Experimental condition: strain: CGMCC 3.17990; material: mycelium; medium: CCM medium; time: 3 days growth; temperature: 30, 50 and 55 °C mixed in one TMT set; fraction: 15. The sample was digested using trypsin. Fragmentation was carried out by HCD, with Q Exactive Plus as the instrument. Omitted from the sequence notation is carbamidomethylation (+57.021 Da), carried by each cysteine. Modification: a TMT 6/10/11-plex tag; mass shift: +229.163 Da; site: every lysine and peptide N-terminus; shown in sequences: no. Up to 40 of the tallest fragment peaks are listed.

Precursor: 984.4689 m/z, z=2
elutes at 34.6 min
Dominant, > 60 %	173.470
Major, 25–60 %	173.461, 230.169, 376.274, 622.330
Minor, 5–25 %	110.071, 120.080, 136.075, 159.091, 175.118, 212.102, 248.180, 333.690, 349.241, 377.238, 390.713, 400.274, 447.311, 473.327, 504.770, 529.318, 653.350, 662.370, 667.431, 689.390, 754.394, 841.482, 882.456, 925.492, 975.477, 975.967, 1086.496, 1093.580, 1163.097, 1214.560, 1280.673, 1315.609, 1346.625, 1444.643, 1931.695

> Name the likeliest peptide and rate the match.
FFETQWYDFVSNR (prob. 90%)

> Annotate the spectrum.
mz,ion
175.118,y1+
622.330,y5+
1086.496,y8+
1214.560,y9+
1315.609,y10+
1444.643,y11+
377.238,b1+
653.350,b3+
754.394,b4+
882.456,b5+
1346.625,b8+
349.241,a1+
975.477,prec-H2O++
975.967,prec-NH3++
120.080,immonium F
136.075,immonium Y
159.091,immonium W
230.169,intact tag

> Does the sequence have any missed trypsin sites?
There are none.